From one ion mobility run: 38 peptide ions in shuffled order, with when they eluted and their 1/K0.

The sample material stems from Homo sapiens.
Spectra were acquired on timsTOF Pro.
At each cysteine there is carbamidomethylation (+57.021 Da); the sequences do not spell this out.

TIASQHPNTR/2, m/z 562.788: 2.2 min, 1/K0 0.871
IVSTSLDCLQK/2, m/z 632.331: 43.8 min, 1/K0 0.932
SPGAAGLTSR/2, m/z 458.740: 20.4 min, 1/K0 0.816
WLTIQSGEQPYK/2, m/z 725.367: 53.7 min, 1/K0 1.007
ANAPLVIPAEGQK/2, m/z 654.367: 45.4 min, 1/K0 0.961
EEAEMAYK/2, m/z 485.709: 22.5 min, 1/K0 0.824
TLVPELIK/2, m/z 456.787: 58.8 min, 1/K0 0.810
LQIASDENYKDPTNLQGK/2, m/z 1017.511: 44.1 min, 1/K0 1.156
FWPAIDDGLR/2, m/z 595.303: 70.5 min, 1/K0 0.934
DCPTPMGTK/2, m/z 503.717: 22.3 min, 1/K0 0.823
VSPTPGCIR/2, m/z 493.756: 26.8 min, 1/K0 0.825
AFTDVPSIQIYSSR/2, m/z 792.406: 67.9 min, 1/K0 1.072
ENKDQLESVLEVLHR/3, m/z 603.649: 65.7 min, 1/K0 0.895
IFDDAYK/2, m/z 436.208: 35.9 min, 1/K0 0.772
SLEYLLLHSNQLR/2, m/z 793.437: 66.1 min, 1/K0 1.119
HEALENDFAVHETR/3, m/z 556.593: 33.2 min, 1/K0 0.863
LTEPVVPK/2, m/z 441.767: 35.2 min, 1/K0 0.797
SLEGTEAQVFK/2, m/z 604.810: 44.9 min, 1/K0 0.922
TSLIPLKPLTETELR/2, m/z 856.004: 69.0 min, 1/K0 1.124
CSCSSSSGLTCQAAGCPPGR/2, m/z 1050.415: 30.4 min, 1/K0 1.147
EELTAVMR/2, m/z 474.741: 39.2 min, 1/K0 0.820
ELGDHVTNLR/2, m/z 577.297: 30.5 min, 1/K0 0.912
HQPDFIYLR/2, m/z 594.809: 47.2 min, 1/K0 0.928
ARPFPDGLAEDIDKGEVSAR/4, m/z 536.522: 54.9 min, 1/K0 0.864
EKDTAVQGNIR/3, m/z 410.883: 16.3 min, 1/K0 0.785
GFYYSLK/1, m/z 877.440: 46.0 min, 1/K0 1.199
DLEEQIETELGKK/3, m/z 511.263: 64.6 min, 1/K0 0.791
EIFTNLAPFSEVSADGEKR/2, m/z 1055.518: 71.3 min, 1/K0 1.212
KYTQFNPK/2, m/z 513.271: 17.4 min, 1/K0 0.856
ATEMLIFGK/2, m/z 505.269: 58.3 min, 1/K0 0.842
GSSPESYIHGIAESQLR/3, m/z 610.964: 56.9 min, 1/K0 0.840
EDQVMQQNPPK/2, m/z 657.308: 24.4 min, 1/K0 0.911
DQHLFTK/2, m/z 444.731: 20.8 min, 1/K0 0.805
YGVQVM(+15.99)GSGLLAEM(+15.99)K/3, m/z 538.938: 62.4 min, 1/K0 0.827
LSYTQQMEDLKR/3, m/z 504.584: 40.3 min, 1/K0 0.802
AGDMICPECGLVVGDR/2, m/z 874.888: 60.0 min, 1/K0 1.077
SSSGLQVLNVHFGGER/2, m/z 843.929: 59.1 min, 1/K0 1.147
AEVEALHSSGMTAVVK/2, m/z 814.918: 42.3 min, 1/K0 1.082